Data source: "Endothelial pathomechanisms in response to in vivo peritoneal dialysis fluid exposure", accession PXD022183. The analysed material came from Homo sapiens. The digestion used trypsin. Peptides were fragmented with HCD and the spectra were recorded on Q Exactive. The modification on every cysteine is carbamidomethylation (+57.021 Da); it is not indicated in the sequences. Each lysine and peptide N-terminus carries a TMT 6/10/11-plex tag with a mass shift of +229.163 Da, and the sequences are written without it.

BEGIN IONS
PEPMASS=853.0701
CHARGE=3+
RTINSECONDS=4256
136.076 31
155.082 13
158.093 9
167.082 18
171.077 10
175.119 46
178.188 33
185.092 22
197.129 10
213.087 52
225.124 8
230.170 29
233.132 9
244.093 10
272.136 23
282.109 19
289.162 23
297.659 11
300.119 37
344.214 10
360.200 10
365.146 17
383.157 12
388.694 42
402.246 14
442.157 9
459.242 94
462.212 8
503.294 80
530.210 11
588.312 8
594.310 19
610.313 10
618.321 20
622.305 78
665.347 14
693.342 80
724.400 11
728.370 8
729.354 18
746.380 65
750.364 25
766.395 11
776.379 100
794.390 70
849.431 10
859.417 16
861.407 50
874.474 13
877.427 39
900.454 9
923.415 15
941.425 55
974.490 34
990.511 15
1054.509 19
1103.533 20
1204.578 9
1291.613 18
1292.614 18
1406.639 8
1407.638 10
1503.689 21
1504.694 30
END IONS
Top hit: NDYATM[+15.9949]LPDSTEIDQDTINR
P(correct): 0.99
Modified residues: oxidation on M6; Elemental formula: C103[13C]4H170N27[15N]O42S; Calculated mass: 2556.1853 Da; Explained intensity: 81%; Protein's organism: Homo sapiens; Observed mass: 2556.188 Da
Peaks accounted for: Imm-Y = 136.076; y1-NH3 = 158.093; y1 = 175.119; internal PD-CO = 185.092; internal PD = 213.087; tag ion = 230.170; internal DQ = 244.093; y2-NH3 = 272.136; internal PDS-H2O = 282.109; y2 = 289.162; internal PDS = 300.119; b1 = 344.214; y3 = 402.246; b2 = 459.242; y4 = 503.294; internal PDSTE = 530.210; a3 = 594.310; y5 = 618.321; b3 = 622.305; a4 = 665.347; b4 = 693.342; y6-H2O = 728.370; y6-NH3 = 729.354; y6 = 746.380; a5 = 766.395; b5-H2O = 776.379; b5 = 794.390; y7 = 861.407; b6-CH4SO = 877.427; b6-H2O = 923.415; b6 = 941.425; y8 = 974.490; b7-CH4SO = 990.511; b7 = 1054.509; y9 = 1103.533; y10 = 1204.578; y11 = 1291.613; y11 isotope = 1292.614; y12 = 1406.639; y12 isotope = 1407.638; y13 = 1503.689; y13 isotope = 1504.694